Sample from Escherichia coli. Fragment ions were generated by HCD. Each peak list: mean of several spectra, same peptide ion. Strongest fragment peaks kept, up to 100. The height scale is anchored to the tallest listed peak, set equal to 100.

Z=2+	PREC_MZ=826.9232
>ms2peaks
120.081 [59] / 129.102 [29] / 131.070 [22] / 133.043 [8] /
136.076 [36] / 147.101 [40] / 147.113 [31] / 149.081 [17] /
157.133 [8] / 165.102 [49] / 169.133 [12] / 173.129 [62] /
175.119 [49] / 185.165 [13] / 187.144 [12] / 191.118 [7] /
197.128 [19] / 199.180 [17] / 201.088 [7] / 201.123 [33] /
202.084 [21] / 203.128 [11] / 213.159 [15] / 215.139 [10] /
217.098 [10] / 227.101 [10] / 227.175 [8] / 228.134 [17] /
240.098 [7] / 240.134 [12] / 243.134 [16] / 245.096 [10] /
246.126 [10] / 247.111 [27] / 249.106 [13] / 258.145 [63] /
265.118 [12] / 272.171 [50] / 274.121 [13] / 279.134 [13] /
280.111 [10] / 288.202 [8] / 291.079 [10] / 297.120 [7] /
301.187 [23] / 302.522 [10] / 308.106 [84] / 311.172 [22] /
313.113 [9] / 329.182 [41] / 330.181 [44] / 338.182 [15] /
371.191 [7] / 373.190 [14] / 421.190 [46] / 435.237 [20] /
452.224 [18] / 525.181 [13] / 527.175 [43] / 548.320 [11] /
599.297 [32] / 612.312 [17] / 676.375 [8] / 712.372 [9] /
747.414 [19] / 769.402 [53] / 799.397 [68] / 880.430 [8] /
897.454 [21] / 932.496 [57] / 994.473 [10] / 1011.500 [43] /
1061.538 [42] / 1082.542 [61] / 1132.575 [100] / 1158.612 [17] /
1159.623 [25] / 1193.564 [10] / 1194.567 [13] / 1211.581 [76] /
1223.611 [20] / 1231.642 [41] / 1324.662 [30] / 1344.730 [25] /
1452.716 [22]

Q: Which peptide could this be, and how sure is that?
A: SIGAIEANQGLFNYR
Probability: 0.99

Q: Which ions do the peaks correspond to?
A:
Imm-F 120.08
Imm-Y 136.08
a2 173.13
y1 175.12
b2 201.12
b3-H2O 240.13
b3 258.15
a4 301.19
b4-H2O 311.17
b4 329.18
y2 338.18
internal GAIE 371.19
y3 452.22
y4 599.30
y5 712.37
y6 769.40
y7-NH3 880.43
y7 897.45
y8-NH3 994.47
y8 1011.50
y9 1082.54
y10-H2O 1193.56
y10-NH3 1194.57
y10 1211.58
y11 1324.66
y13 1452.72